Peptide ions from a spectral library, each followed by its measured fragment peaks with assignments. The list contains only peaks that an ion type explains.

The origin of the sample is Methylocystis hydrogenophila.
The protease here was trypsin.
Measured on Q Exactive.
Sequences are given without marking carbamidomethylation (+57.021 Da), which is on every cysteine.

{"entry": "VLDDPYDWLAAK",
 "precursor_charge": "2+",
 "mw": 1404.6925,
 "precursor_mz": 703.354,
 "ions": [[129.102, 9, "y1-H2O"], [130.087, 5, "y1-NH3"], [136.076, 11, "Imm-Y"], [147.113, 9, "y1"], [157.133, 5, "int LA-CO"], [159.092, 6, "Imm-W"], [185.092, 3, "int DP-CO"], [185.130, 5, "int LA"], [185.165, 100, "a2"], [200.140, 13, "y2-H2O"], [201.124, 7, "y2-NH3"], [213.088, 3, "int DP"], [213.160, 37, "b2"], [218.150, 9, "y2"], [229.118, 9, "int LD"], [289.186, 9, "y3"], [328.187, 12, "b3"], [344.145, 12, "int LDD"], [376.150, 13, "int DPY"], [402.271, 11, "y4"], [443.214, 8, "b4"], [482.251, 15, "y8++"], [562.229, 6, "int PYDW"], [588.351, 15, "y5"], [675.316, 5, "int PYDWL"], [866.439, 10, "y7"], [963.492, 59, "y8"], [1078.519, 17, "y9"], [1193.549, 44, "y10"], [1306.635, 6, "y11"]]}
Match confidence: 99%

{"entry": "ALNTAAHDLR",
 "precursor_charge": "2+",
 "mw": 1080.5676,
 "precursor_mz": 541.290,
 "ions": [[86.097, 66, "Imm-L/I"], [87.056, 18, "Imm-N"], [110.072, 9, "Imm-H"], [157.134, 100, "a2"], [175.119, 20, "y1"], [185.128, 43, "b2"], [188.103, 10, "int NT-CO"], [198.087, 8, "int NT-H2O"], [216.098, 15, "int NT"], [228.135, 9, "int LN"], [287.135, 5, "int NTA"], [288.203, 95, "y2"], [299.172, 13, "b3"], [306.167, 5, "y5++"], [341.684, 7, "y6++"], [358.172, 6, "int NTAA"], [382.209, 8, "b4-H2O"], [383.205, 9, "y7-H2O++"], [392.210, 11, "y7++"], [400.219, 7, "b4"], [403.231, 11, "y3"], [440.225, 18, "y8-H2O++"], [440.720, 15, "y8-NH3++"], [449.230, 33, "y8++"], [497.264, 6, "y9-NH3++"], [505.773, 10, "y9++"], [532.783, 8, "precursor-NH3++"], [611.327, 51, "y5"], [682.362, 52, "y6"], [783.410, 38, "y7"], [794.378, 11, "b8"], [879.441, 9, "y8-H2O"], [880.432, 13, "y8-NH3"], [897.454, 62, "y8"]]}
Match confidence: 99%

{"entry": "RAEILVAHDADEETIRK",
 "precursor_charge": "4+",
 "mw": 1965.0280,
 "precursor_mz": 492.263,
 "ions": [[147.113, 11, "y1"], [181.109, 7, "int AH-CO"], [209.103, 23, "int AH"], [253.093, 16, "int HD"], [259.177, 17, "y4++"], [303.214, 13, "y2"], [314.693, 12, "y5-H2O++"], [324.130, 13, "int AHD"], [329.194, 7, "a3"], [357.188, 41, "b3"], [379.214, 15, "y6-H2O++"], [388.221, 7, "y6++"], [405.198, 17, "y10+++"], [416.298, 28, "y3"], [428.877, 7, "y11+++"], [439.156, 13, "int HDAD"], [442.276, 16, "a4"], [470.272, 75, "b4"], [487.761, 14, "precursor-H2O++++"], [488.011, 10, "precursor-NH3++++"], [503.278, 31, "b9++"], [517.346, 62, "y4"], [538.793, 16, "b10++"], [555.361, 16, "a5"], [583.357, 75, "b5"], [596.310, 100, "b11++"], [598.289, 14, "y10-H2O++"], [607.296, 58, "y10++"], [633.806, 11, "y11-H2O++"], [642.812, 33, "y11++"], [646.389, 24, "y5"], [654.429, 13, "a6"], [660.831, 45, "b12++"], [682.425, 40, "b6"], [692.348, 18, "y12++"], [753.462, 46, "b7"], [775.437, 11, "y6"], [890.452, 9, "y7"], [961.500, 15, "y8"], [1076.518, 25, "y9"]]}
Match confidence: 99%

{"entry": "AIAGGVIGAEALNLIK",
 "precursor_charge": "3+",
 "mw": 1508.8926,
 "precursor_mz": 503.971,
 "ions": [[129.066, 11, "int AG"], [129.102, 15, "y1-H2O"], [130.087, 11, "y1-NH3"], [147.113, 20, "y1"], [157.134, 100, "a2"], [171.113, 5, "int IG"], [173.092, 6, "int AE-CO"], [185.129, 35, "b2"], [186.087, 13, "int AGG"], [200.140, 4, "int LN-CO"], [201.087, 9, "int AE"], [214.119, 8, "int GGV"], [228.134, 14, "int LN"], [256.165, 4, "b3"], [258.107, 4, "int GAE"], [260.197, 14, "y2"], [285.156, 35, "int AGGV"], [299.172, 15, "int ALN"], [327.202, 4, "int GGVI"], [329.145, 4, "int GAEA"], [341.219, 12, "int LNL"], [342.215, 5, "a5"], [370.207, 8, "b5"], [373.281, 9, "y3"], [412.255, 11, "int ALNL"], [441.282, 19, "a6"], [469.276, 26, "b6"], [487.324, 25, "y4"], [600.408, 27, "y5"], [639.382, 8, "b8"], [671.445, 46, "y6"], [800.488, 34, "y7"], [839.461, 4, "b10"], [871.525, 12, "y8"], [928.545, 63, "y9"], [1041.631, 22, "y10"]]}
Match confidence: 99%

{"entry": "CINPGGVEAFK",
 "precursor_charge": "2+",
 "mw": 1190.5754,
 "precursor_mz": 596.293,
 "ions": [[84.045, 5, "Imm-E-H2O"], [84.081, 9, "Imm-K-NH3"], [86.097, 35, "Imm-L/I"], [102.055, 3, "Imm-E"], [120.081, 21, "Imm-F"], [129.102, 15, "y1-H2O"], [130.086, 7, "y1-NH3"], [133.043, 20, "a1"], [147.113, 12, "y1"], [201.123, 6, "int VE-CO"], [212.103, 3, "int NP"], [229.119, 4, "int VE"], [246.127, 100, "a2"], [274.121, 23, "b2"], [286.139, 3, "int GVE"], [294.180, 4, "y2"], [365.218, 3, "y3"], [388.164, 13, "b3"], [402.716, 8, "y8++"], [440.215, 6, "int PGGVE"], [494.261, 6, "y4"], [511.249, 6, "int PGGVEA"], [587.294, 4, "precursor-H2O++"], [650.347, 5, "y6"], [707.374, 8, "y7"], [804.425, 49, "y8"], [918.465, 30, "y9"]]}
Match confidence: 99%

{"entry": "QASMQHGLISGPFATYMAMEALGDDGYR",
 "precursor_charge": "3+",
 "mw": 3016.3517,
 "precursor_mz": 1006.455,
 "ions": [[217.134, 13, "int PF-CO"], [245.130, 9, "int PF"], [332.129, 5, "int AME"], [395.205, 44, "y3"], [510.229, 31, "y4"], [625.259, 13, "y5"], [677.834, 5, "b13++"], [682.279, 100, "y6"], [704.847, 5, "b14-NH3++"], [713.354, 18, "b14++"], [723.297, 5, "b7-NH3"], [754.870, 43, "b15-H2O++"], [763.873, 15, "b15++"], [795.362, 39, "y7"], [836.388, 34, "b8-NH3"], [845.420, 5, "b16++"], [853.400, 12, "b8"], [866.404, 64, "y8"], [937.440, 4, "b18-H2O++"], [937.944, 6, "b18-NH3++"], [946.441, 10, "b18++"], [948.474, 4, "b9-H2O"], [949.460, 28, "b9-NH3"], [966.482, 21, "b9"], [977.446, 5, "y9-H2O"], [995.446, 50, "y9"], [1036.491, 11, "b10-NH3"], [1053.516, 12, "b10"], [1092.526, 5, "b11-H2O"], [1093.530, 14, "b11-NH3"], [1110.546, 13, "b11"], [1126.485, 57, "y10"], [1197.524, 70, "y11"], [1328.561, 43, "y12"], [1337.649, 13, "b13-NH3"], [1354.664, 5, "b13"], [1425.699, 5, "b14"], [1491.615, 27, "y13"], [1592.690, 14, "y14"], [1663.730, 11, "y15"]]}
Match confidence: 99%